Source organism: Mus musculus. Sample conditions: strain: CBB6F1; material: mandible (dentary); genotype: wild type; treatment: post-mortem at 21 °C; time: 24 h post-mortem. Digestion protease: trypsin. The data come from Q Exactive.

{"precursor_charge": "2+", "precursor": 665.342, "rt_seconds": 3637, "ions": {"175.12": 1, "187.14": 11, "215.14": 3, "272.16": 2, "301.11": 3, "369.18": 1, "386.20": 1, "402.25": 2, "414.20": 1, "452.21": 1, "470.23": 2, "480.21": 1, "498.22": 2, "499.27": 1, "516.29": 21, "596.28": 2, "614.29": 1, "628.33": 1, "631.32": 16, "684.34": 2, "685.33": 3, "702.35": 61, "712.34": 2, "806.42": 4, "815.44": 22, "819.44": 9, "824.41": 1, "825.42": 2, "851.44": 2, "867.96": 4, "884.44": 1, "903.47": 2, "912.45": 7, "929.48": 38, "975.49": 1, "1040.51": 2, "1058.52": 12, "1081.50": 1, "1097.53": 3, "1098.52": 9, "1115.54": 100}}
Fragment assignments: y11 at 1115.54, y7 at 702.35, y9 at 929.48, y8 at 815.44, y5 at 516.29, y6 at 631.32, y10 at 1058.52, a2 at 187.14, y11-NH3 at 1098.52, y9-NH3 at 912.45, y7-NH3 at 685.33, y11-H2O at 1097.53, b2 at 215.14, GEN internal at 301.11, y10-H2O at 1040.51, b3 at 272.16, b5-NH3 at 498.22, y4 at 402.25, y7-H2O at 684.34, LGEN internal at 414.20, y6-NH3 at 614.29, b6 at 628.33, y1 at 175.12
What it could be:
1. TLGENIADNGGLR (99%)
PTMs: none
Formula: C54H92N18O21
Theoretical neutral mass: 1328.6684 Da
From protein: Phosphate-regulating neutral endopeptidase PHEX (Phex, P70669)
Location: 639-651
Precursor neutral mass: 1328.669 Da